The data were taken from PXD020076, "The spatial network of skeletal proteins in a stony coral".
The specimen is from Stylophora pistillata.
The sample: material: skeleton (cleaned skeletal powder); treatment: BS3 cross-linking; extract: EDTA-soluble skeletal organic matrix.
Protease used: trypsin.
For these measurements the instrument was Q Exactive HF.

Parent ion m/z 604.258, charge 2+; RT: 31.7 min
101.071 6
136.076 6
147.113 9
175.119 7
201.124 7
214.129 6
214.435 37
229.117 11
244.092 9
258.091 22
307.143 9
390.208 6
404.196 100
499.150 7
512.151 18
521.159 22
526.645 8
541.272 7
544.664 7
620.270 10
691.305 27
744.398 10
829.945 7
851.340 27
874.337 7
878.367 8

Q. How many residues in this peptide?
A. 10 residues long.

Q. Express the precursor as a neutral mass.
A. The expression (m/z − 1.00728) × 2 evaluates to 1206.501 Da.

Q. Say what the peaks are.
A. {"404.196": "y3", "851.340": "y7", "691.305": "y6", "258.091": "internal PC(cam)", "229.117": "b2", "620.270": "y5", "307.143": "y2", "244.092": "internal DQ", "147.113": "y1", "201.124": "a2", "101.071": "imm. Q"}

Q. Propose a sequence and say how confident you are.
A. LDQC(cam)ATN(deam)PC(cam)K (confident)

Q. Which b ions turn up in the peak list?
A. b2.

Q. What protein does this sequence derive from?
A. Protocadherin Fat 4 (Fat4, A0A2B4S1B7), residues 4104 to 4113.